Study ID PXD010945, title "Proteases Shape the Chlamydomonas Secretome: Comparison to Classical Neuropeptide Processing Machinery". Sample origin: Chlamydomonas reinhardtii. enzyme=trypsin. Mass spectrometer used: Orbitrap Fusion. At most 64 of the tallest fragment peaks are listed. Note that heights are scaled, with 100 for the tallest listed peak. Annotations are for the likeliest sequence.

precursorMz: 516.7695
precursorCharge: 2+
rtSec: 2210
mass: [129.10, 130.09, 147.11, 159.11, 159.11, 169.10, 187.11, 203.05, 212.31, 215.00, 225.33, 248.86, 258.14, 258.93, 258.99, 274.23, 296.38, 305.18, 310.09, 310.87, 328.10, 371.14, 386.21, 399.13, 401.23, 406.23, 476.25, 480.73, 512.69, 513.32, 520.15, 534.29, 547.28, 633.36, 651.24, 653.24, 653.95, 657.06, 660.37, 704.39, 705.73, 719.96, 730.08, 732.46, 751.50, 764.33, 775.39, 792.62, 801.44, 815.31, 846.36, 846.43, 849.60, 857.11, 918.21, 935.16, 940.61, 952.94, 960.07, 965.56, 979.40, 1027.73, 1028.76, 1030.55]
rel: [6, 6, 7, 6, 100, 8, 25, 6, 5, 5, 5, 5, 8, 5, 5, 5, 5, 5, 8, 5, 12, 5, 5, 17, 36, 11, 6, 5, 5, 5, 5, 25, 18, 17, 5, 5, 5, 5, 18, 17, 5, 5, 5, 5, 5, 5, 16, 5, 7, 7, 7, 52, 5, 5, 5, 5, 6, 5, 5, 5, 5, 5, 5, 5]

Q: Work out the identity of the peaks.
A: 147.11 y1, 476.25 y4, 547.28 y5, 660.37 y6, 775.39 y7, 846.43 y8, 187.11 b2, 258.14 b3, 129.10 y1-H2O, 130.09 y1-NH3, 169.10 b2-H2O, 159.11 a2

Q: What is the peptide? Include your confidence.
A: {"SVADLANTNK": "99%"}

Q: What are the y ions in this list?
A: y1, y4, y5, y6, y7 and y8.

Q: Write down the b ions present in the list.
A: b2 and b3.